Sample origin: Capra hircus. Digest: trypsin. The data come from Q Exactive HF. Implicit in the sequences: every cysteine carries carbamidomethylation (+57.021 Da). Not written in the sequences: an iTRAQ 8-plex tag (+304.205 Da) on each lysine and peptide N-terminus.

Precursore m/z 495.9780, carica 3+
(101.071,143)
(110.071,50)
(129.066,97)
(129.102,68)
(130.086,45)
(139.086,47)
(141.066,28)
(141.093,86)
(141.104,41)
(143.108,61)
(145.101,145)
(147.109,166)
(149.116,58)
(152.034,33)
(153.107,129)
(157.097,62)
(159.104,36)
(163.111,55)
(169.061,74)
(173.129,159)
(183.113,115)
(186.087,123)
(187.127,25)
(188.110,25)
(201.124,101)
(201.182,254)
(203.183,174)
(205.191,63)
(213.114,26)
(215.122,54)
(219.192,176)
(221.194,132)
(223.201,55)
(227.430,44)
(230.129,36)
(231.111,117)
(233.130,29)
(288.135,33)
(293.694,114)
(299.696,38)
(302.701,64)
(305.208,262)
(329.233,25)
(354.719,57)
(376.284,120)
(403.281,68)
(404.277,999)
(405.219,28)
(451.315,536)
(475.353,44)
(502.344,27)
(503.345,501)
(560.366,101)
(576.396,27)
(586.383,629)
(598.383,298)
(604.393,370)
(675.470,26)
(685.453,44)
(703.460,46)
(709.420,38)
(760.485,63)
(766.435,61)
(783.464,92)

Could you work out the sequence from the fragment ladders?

Precursor m/z 495.9780 at 3+ works out to 1484.912 Da neutral mass.

y series, read from the C-terminus, starting from water plus a proton (19.018):
y1 451.315: +432.297 = K(+304.21)
y2 598.383: +147.068 = F
y4 783.464: +185.081 = perhaps A + N, or G + Q (order unknown)
From the last y ion to the intact peptide (MH+): 702.46 = residues left unassigned

We read the b series from the N-terminus, starting from a proton (1.007):
b1 404.277: +403.270 = V with the terminal +304.21
b2 503.345: +99.068 = V
b3 604.393: +101.048 = T
b4 703.460: +99.067 = V
b5 760.485: +57.025 = G
Difference between MH+ less water and the last b ion: 707.42 = residues left unassigned

From b 760.485, y 598.383 and the neutral mass: 128.06 = Q

Matched peptide: VVTVGQFK. Calculated mass: 1484.918 Da.

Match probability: 0.99
Marked peaks: 404.28 b1, 586.38 b3-H2O, 451.32 y1, 503.35 b2, 604.39 b3, 598.38 y2, 305.21 whole tag, 101.07 immonium Q, 186.09 GQ internal, 376.28 a1, 783.46 y4, 129.10 VG-CO internal, 760.49 b5, 157.10 VG internal, 766.44 y4-NH3, 703.46 b4, 685.45 b4-H2O, 475.35 a2, 709.42 y3-NH3, 299.70 y2^2, 576.40 a3, 675.47 a4